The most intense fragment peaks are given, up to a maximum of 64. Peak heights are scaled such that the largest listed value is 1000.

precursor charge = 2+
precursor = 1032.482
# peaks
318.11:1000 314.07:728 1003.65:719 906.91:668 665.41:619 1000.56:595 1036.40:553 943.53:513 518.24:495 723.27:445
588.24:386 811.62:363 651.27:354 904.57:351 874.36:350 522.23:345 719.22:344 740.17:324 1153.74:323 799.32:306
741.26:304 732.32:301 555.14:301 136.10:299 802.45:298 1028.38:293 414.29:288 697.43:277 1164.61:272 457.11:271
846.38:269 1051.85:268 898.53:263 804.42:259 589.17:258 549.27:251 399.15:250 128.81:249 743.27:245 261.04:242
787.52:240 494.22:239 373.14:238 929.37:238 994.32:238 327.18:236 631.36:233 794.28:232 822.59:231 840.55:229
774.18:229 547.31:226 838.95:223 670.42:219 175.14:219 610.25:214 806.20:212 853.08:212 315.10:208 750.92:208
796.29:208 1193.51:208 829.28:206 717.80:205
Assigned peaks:
261.04	y2 +NK
318.11	y3 +G
518.24	y5 +SI
665.41	y6 +F
794.28	y7 +E
1036.40	y9 +IE
1164.61	y10 +Q
829.28	y14^2
522.23	b4
799.32	b6 +YN
1028.38	b8 +TQ
414.29	y4-NH3
494.22	a4
Top candidate: YKDDYNTQIEEFSIGNK (confidence 0.99)
PTMs: none; Molecular formula: C91H134N22O33; Calculated monoisotopic mass: 2062.9484 Da; Precursor neutral mass: 2062.949 Da; Order not fixed by the main ion series: Y1-D3, Y5-N6, I9-E10, S13-I14, N16-K17

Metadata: The sample was sourced from Trichodesmium erythraeum IMS101. Proteins extracted, embedded in polyacrylamide tube gel, reduced, alkylated, trypsin digested, peptides extracted; label-free LC-MS/MS on Orbitrap Fusion. Sample conditions: strain: IMS101. Peptides were generated by digestion with trypsin. MS/MS acquired on Orbitrap Fusion. Fragment m/z values are accurate only to about 0.5.